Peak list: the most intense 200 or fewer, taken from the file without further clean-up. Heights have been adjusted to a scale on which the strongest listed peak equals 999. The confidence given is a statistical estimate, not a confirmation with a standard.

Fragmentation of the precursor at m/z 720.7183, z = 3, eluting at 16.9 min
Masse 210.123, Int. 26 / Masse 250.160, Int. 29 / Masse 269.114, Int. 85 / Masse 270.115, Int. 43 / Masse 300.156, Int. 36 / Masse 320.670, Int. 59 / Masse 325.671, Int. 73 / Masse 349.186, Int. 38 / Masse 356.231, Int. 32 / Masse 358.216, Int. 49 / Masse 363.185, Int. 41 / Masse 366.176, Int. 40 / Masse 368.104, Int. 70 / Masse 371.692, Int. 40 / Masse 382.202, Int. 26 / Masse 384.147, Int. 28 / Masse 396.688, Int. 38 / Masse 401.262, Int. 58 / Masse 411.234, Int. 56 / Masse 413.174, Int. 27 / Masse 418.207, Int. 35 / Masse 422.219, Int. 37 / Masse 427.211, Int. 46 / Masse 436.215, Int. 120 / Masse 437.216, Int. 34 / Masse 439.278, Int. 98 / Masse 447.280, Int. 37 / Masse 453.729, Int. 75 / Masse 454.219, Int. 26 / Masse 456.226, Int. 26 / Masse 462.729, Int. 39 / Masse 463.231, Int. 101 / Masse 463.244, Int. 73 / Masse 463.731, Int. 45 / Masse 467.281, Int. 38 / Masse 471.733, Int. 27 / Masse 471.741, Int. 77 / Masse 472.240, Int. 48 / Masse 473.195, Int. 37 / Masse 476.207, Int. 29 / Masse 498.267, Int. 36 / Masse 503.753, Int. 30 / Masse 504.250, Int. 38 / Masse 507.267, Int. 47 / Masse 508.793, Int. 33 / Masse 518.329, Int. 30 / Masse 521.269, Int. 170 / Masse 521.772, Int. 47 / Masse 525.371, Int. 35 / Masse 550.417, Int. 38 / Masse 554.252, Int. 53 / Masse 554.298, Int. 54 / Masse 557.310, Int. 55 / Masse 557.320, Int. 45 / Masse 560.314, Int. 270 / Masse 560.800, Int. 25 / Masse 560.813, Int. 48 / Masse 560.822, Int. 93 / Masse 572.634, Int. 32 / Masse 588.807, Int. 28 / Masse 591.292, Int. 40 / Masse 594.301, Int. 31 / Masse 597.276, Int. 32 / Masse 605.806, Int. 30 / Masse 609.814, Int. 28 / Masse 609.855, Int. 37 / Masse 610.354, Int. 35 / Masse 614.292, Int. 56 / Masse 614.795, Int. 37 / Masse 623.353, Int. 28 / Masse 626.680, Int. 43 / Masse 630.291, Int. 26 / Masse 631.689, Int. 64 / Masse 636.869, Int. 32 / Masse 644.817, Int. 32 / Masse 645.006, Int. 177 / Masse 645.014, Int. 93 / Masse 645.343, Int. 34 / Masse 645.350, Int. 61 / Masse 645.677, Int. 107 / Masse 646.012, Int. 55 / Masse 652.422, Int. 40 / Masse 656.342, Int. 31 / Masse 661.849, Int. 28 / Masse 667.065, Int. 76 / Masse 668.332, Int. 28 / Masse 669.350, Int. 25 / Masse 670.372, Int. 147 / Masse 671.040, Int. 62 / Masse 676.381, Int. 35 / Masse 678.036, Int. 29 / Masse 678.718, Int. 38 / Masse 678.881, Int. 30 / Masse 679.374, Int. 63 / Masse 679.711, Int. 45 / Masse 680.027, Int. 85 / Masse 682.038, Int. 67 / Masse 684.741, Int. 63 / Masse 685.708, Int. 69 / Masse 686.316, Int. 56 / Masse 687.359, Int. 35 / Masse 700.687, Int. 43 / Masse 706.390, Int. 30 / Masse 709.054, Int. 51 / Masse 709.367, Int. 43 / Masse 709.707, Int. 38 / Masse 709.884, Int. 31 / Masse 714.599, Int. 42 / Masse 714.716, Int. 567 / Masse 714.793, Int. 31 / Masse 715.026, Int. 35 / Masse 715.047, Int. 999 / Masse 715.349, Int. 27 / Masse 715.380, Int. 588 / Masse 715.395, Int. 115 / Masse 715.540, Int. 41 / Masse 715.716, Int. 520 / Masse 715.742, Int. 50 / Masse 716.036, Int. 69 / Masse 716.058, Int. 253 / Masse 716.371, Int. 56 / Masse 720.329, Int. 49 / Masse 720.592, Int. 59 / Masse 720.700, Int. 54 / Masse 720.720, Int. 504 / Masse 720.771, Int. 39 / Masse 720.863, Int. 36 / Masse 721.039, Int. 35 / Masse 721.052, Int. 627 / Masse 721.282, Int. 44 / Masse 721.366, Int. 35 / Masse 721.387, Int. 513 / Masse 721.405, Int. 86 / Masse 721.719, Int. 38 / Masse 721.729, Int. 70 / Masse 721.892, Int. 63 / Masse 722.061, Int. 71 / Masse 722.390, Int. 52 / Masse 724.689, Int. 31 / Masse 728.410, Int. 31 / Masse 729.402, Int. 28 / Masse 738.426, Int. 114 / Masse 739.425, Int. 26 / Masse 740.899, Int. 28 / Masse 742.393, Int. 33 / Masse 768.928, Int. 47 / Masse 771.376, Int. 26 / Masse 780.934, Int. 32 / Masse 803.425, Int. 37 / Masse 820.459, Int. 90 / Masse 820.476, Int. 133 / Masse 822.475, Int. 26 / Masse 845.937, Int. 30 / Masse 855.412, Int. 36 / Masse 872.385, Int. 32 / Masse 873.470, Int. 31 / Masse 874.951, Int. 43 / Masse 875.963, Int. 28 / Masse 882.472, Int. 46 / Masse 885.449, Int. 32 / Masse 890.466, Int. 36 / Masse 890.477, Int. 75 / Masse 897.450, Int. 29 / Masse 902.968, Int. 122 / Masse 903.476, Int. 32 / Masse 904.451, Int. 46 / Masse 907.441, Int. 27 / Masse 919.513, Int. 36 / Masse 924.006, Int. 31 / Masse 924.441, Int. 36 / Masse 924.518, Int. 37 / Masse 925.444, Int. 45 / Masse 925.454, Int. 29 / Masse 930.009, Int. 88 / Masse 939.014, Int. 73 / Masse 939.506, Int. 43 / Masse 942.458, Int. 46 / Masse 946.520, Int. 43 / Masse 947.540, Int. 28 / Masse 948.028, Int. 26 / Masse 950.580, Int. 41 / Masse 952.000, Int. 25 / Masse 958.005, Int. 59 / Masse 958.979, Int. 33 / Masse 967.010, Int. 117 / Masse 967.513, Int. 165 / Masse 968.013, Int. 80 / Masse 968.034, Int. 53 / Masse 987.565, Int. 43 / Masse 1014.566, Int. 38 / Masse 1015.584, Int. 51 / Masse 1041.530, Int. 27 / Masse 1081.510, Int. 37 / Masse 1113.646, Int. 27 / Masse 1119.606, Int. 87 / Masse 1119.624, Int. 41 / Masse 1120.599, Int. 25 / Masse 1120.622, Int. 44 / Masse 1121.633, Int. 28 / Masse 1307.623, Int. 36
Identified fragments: [(269.114, "y2+"), (382.202, "y3+"), (820.476, "y7+"), (467.281, "y8++"), (1119.624, "y10+"), (560.314, "y10++"), (609.855, "y11++"), (709.884, "y13++"), (845.937, "y16++"), (902.968, "y18++"), (967.010, "y19++"), (645.014, "y19+++"), (678.036, "y20+++"), (356.231, "b3+"), (557.310, "b6+"), (742.393, "b8+"), (371.692, "b8++"), (436.215, "b9++"), (942.458, "b10+"), (471.741, "b10++"), (1041.530, "b11+"), (521.269, "b11++"), (614.292, "b13++"), (946.520, "b19++"), (706.390, "y6-NH3+"), (803.425, "y7-NH3+"), (729.402, "y14-H2O++"), (958.005, "y19-H2O++"), (210.123, "b2-H2O+"), (668.332, "b7-NH3+"), (363.185, "b8-NH3++"), (427.211, "b9-H2O++"), (924.441, "b10-H2O+"), (925.444, "b10-NH3+"), (462.729, "b10-H2O++"), (463.231, "b10-NH3++"), (1081.510, "b12-NH3+"), (661.849, "b14-H2O++"), (714.716, "p-H2O+++"), (715.047, "p-NH3+++"), (720.720, "p+++"), (300.156, "EAV internal"), (439.278, "PRGK internal"), (463.731, "b10-NH3++ M+1"), (472.240, "b10++ M+1"), (521.772, "b11++ M+1"), (560.813, "y10++ M+1"), (610.354, "y11++ M+1"), (614.795, "b13++ M+1"), (645.343, "y19+++ M+1"), (645.350, "y19+++ M+1"), (715.380, "p-NH3+++ M+1"), (715.716, "p-NH3+++ M+2"), (903.476, "y18++ M+1"), (967.513, "y19++ M+1"), (968.013, "y19++ M+2"), (1120.622, "y10+ M+1"), (1121.633, "y10+ M+2")]
Top hit: QVKGGSQGEAVGELPRGKLYS
Match probability: 99%
Formula: C93H154N28O31
Calculated monoisotopic mass: 2159.1335 Da
Cleavages seen: 13 of 20
Protein's organism: Mus musculus

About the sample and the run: The analysed material came from Mus musculus. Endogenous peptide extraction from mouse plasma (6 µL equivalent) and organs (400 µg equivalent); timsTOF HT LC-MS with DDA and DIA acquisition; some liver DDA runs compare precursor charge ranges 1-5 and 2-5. Experimental condition: material: cerebellum; extract: endogenous peptide extract. The analysis was done without digesting the sample with a protease. MS/MS acquired on timsTOF HT.